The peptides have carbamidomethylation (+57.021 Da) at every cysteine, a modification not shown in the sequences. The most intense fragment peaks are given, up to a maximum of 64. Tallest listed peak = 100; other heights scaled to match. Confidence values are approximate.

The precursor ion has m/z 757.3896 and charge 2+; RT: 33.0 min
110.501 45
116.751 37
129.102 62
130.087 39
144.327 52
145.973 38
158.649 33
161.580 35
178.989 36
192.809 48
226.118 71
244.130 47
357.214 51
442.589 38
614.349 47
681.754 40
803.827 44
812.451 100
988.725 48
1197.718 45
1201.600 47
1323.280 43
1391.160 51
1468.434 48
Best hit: DKLTDEPTPAAEVK
Estimated probability: 0.90
Modifications: none
Error: -1.7 ppm
Share of listed intensity explained: 36%
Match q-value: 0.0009
Residues the ladder does not order: D1-K2, T4-E6, P7-T8, P9-K14
Marked peaks: y8 at 812.451 | b2-H2O at 226.118 | y1-H2O at 129.102 | b3 at 357.214 | b2 at 244.130 | y6 at 614.349 | y1-NH3 at 130.087

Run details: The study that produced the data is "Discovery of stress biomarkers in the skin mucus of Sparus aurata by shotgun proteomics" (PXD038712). In terms of species, the sample is from Sparus aurata. Sample details: material: skin mucus; treatment: hypoxia. enzyme=trypsin. The instrument was Q Exactive.